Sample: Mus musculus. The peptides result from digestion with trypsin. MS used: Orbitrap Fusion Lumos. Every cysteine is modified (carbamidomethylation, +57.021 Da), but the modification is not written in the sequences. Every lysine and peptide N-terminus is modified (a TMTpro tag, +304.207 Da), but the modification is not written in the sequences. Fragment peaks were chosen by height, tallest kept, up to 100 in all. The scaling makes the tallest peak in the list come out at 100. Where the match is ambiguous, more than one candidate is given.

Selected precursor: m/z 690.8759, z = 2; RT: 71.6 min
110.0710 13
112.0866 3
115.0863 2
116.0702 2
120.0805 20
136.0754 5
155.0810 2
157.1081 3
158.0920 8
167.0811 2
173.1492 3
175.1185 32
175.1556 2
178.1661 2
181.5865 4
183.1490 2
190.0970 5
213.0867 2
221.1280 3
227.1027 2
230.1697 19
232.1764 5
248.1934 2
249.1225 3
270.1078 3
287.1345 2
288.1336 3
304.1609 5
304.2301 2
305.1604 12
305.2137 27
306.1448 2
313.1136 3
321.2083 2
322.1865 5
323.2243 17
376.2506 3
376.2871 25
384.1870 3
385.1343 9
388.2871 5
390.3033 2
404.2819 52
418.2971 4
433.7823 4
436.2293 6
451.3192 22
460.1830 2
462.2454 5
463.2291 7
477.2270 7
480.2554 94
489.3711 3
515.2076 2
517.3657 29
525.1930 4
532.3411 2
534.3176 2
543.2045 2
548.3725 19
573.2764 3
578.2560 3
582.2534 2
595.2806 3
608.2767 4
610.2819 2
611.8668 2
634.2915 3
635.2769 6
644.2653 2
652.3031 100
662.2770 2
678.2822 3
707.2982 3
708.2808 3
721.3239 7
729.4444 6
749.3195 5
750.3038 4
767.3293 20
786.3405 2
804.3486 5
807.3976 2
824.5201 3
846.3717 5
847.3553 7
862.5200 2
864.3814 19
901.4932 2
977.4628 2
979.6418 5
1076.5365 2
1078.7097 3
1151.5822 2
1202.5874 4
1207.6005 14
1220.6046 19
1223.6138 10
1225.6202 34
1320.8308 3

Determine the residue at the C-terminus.
It is arginine (R).

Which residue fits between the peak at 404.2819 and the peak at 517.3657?
The observed gap, 113.0838, agrees with the residue mass of leucine or isoleucine (L/I), 113.0841.

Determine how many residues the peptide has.
The peptide has 10 residues.

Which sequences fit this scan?
- VIPN(deam)GDGTFR (very high)

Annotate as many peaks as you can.
y_6 at 652.30 | y_4 at 480.26 | b_1 at 404.28 | y_1 at 175.12 | b_2 at 517.37 | cleaved tag at 305.21 | a_1 at 376.29 | immonium F at 120.08 | y_7 at 767.33 | y_8 at 864.38 | y_2-NH3 at 305.16 | internal PN(deam)GD at 385.13 | y_1-NH3 at 158.09 | y_4-NH3 at 463.23 | y_8-NH3 at 847.36 | y_6-NH3 at 635.28 | b_4 at 729.44 | y_7-H2O at 749.32 | y_2 at 322.19 | y_4-H2O at 462.25 | y_8-H2O at 846.37 | y_7-NH3 at 750.30 | a_2 at 489.37 | internal GTF-H2O at 288.13 | y_6-H2O at 634.29 | y_5 at 595.28 | internal TF-CO at 221.13 | y_1-H2O at 157.11 | internal TF at 249.12 | immonium R-NH3 at 112.09 | y_5-NH3 at 578.26 | internal PN(deam)G at 270.11 | internal PN(deam)GDGT at 543.20 | internal PN(deam) at 213.09 | y_9 at 977.46 | b_6 at 901.49 | internal GTF at 306.14